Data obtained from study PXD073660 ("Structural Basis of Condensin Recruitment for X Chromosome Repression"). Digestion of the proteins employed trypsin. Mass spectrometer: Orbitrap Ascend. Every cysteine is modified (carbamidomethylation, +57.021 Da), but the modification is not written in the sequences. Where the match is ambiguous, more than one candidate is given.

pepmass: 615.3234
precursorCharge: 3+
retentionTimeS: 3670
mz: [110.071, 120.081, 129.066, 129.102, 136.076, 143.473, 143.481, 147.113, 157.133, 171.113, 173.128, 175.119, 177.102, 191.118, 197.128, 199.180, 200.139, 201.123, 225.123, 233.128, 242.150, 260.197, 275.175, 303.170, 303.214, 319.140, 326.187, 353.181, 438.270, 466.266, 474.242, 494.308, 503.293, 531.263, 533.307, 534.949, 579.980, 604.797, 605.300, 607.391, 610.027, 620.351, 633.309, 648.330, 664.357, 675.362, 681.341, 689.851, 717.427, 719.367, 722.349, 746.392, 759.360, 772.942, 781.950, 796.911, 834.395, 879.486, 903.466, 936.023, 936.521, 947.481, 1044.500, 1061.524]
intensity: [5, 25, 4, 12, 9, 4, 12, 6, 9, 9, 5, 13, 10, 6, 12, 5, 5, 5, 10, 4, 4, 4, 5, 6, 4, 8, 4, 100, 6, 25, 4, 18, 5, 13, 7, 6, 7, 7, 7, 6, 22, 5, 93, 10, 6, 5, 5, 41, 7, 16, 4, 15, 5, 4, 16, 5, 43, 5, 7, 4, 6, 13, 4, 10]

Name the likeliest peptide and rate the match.
[-17.0265]-QLQLLGFNIDADTEKR, 99%

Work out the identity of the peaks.
imm F (120.081), int(LG) (171.113), y1 (175.119), a2 (197.128), b2 (225.123), int(LQ) (242.150), y2 (303.214), int(GFN) (319.140), b3 (353.181), a4 (438.270), b4 (466.266), y8^2 (474.242), y9^2 (531.263), y4 (533.307), y10^2 (604.797), y10^2 isotope (605.300), y11^2 (633.309), y5 (648.330), y12-NH3^2 (681.341), y12^2 (689.851), y6 (719.367), y13^2 (746.392), y7 (834.395), y8 (947.481), y9-NH3 (1044.500), y9 (1061.524)

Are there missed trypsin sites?
Yes, 1: after K15.